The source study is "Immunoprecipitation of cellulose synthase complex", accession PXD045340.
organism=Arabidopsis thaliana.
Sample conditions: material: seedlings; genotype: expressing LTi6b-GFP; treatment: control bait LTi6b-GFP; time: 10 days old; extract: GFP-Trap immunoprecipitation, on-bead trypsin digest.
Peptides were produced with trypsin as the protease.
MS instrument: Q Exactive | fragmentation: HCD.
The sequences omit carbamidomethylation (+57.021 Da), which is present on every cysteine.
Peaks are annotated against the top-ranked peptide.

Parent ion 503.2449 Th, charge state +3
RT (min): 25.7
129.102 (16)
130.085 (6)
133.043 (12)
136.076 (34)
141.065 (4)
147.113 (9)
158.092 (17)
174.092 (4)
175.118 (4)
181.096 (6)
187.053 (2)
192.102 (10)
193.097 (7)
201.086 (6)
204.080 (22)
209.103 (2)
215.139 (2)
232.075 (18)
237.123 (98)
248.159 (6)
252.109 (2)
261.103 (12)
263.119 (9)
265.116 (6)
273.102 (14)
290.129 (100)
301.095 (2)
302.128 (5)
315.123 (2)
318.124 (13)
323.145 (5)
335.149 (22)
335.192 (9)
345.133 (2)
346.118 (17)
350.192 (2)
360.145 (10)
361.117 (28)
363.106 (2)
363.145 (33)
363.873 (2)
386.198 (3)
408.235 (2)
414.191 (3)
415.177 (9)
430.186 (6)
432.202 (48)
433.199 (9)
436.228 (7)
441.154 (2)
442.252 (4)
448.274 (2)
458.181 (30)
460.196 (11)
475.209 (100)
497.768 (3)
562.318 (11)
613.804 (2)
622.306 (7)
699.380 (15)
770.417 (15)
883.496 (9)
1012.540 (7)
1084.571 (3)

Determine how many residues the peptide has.
13 amino acid residues.

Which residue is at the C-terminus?
It is lysine (K).

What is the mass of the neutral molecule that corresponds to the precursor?
1506.713 Da, i.e. (m/z − 1.00728) × 3.

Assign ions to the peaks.
129.102 -> y1-H2O; 130.085 -> y1-NH3; 133.043 -> C(cam) immonium; 136.076 -> Y immonium; 147.113 -> y1; 237.123 -> a2; 248.159 -> y2; 265.116 -> b2; 323.145 -> int(AHN); 335.192 -> y3; 350.192 -> y6^2+; 361.117 -> int(CAE); 436.228 -> int(IAHN); 442.252 -> y8^2+; 448.274 -> y4; 497.768 -> y9-H2O^2+; 562.318 -> y5; 622.306 -> y11^2+; 699.380 -> y6; 770.417 -> y7; 883.496 -> y8; 1012.540 -> y9

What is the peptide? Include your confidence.
TYCAEIAHNISTK
Chance of being right: 0.99